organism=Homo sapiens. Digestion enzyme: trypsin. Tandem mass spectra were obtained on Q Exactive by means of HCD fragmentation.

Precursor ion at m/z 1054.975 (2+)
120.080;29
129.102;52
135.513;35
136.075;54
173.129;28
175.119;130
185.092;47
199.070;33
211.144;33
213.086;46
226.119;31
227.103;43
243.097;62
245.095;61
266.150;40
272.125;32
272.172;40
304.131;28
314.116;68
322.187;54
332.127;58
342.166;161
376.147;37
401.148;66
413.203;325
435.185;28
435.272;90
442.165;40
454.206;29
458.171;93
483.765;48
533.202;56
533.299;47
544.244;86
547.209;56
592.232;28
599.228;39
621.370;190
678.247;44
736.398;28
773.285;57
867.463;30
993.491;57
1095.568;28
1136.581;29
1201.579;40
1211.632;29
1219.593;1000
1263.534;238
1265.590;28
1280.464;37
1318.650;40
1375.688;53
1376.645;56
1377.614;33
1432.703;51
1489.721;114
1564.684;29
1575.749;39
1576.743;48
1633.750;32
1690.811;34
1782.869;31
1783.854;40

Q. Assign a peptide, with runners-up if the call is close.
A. (+42.01)-AMSSGGSGGGVPEQEDSVLFR (90%)

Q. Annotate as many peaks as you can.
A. 1219.593 y10, 621.370 y5, 175.119 y1, 1489.721 y14, 458.171 b5-H2O, 435.272 y3, 314.116 b3-H2O, 401.148 b4-H2O, 245.095 b2, 332.127 b3, 773.285 b10-H2O, 993.491 y8, 533.202 b6, 322.187 y2, 1375.688 y12, 1432.703 y13, 227.103 internal PE, 1201.579 y10-H2O, 1318.650 y11, 599.228 internal PEQED, 1690.811 y17, 120.080 imm F, 304.131 a3, 736.398 y6

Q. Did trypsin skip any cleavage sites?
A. No.

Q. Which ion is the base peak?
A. The annotation at m/z 1219.593 is y10, which stands for the last 10 residues (PEQEDSVLFR), charge 1+.

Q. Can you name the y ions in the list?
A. y1, y2, y3, y5, y6, y8, y10, y11, y12, y13, y14 and y17.

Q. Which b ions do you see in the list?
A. b2, b3 and b6.